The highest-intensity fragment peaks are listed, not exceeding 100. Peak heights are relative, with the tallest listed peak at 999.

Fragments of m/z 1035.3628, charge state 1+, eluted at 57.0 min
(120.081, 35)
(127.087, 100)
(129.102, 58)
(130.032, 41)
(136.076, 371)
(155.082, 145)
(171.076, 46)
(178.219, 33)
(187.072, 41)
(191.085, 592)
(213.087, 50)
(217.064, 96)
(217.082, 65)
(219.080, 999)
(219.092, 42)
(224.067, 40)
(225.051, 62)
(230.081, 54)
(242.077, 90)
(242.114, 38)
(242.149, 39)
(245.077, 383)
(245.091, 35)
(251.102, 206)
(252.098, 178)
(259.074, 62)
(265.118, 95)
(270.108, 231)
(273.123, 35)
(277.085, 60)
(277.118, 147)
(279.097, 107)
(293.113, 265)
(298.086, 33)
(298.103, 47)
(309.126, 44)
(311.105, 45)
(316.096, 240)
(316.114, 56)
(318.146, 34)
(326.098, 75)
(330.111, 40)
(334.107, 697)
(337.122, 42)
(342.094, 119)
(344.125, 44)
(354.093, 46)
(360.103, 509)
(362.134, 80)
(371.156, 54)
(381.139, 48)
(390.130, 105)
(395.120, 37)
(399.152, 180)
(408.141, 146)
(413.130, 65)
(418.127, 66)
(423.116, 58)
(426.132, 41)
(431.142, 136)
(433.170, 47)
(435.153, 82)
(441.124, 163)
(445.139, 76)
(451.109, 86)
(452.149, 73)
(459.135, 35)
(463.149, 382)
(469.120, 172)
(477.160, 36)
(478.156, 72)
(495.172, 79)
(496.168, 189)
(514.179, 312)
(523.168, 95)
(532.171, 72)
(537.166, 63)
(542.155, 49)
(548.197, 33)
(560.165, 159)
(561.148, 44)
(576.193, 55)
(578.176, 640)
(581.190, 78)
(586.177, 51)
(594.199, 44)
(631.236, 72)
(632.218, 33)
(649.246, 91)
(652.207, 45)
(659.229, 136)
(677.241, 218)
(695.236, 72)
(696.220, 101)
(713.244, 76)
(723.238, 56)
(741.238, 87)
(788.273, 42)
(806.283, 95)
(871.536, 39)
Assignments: 219.080 (b2); 334.107 (b3); 463.149 (b4); 578.176 (b5); 741.238 (b6); 277.118 (y2-H2O); 155.082 (b2-CH4SO); 270.108 (b3-CH4SO); 399.152 (b4-CH4SO); 445.139 (b4-H2O); 514.179 (b5-CH4SO); 560.165 (b5-H2O); 677.241 (b6-CH4SO); 806.283 (b7-CH4SO); 191.085 (a2); 435.153 (a4); 713.244 (a6); 298.103 (internal-ADE-H2O); 316.114 (internal-ADE); 342.094 (internal-DED-H2O); 360.103 (internal-DED); 390.130 (internal-EDY-H2O); 408.141 (internal-EDY); 431.142 (internal-ADED); 523.168 (internal-DEDY); 120.081 (immonium F); 136.076 (immonium Y)
ID: M(+15.99)ADEDYEF
Confidence in the match: 99%
Other possibilities: none in contention
Modifications: oxidation on M1
Theoretical neutral mass: 1034.3539 Da
Precursor error: +1.6 ppm
Matched intensity: 55%
Backbone bonds with an ion: 5 of 7
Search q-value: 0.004
Organism: Homo sapiens

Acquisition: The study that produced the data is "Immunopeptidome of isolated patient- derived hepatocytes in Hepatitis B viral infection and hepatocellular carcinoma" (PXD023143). Organism: Homo sapiens. Sample conditions: extract: HLA-I bound peptides (immunoprecipitation). Protease treatment was omitted before the peptides were measured. Instrument: Orbitrap Fusion Lumos (fragmentation by HCD).